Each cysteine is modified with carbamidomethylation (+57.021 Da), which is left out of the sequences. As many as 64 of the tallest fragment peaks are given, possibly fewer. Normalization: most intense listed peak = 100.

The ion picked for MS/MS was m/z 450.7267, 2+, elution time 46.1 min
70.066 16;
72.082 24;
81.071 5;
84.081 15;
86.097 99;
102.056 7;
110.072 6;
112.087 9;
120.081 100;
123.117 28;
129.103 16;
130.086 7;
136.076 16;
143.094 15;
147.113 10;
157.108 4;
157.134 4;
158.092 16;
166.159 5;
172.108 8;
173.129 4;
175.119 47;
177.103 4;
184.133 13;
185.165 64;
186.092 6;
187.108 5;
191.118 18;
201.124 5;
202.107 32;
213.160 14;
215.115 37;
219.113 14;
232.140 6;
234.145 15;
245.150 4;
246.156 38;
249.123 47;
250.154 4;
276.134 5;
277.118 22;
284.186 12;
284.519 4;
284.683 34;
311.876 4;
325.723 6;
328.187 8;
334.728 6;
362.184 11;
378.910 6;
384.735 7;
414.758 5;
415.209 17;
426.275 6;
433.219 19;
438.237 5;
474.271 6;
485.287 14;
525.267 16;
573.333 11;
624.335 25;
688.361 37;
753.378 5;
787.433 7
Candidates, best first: {"FEVSGFSK": "firm, 99%"}
Formula: C42H61N9O13
Precursor mass error: -0.0 ppm
Cleavages seen: 6 of 7
Neutral mass: 899.439 Da
Residues the ladder does not order: G5-F6
Assigned peaks: imm. V = 72.082, imm. K-NH3 = 84.081, imm. E = 102.056, imm. F = 120.081, y(1)-H2O = 129.103, y(1)-NH3 = 130.086, y(1) = 147.113, y(2) = 234.145, a(2) = 249.123, b(2) = 277.118, y(4) = 438.237, y(5) = 525.267, y(6) = 624.335, y(7) = 753.378

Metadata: The sample was taken from Ectocarpus siliculosus. Histones acid-extracted from isolated nuclei, TCA-precipitated, separated on 14% SDS-PAGE; bands excised and digested with trypsin/LysC (or chymotrypsin, ArgC, elastase); nanoLC-MS/MS on Q Exactive HF-X or TripleTOF 6600, Mascot search. The sample: strain: Ec32; material: histones from isolated nuclei; extract: acid-extracted histones, SDS-PAGE gel band, protease digest. Digestion protease: trypsin. The fragmentation method was HCD, and the measurements were made on Q Exactive HF-X.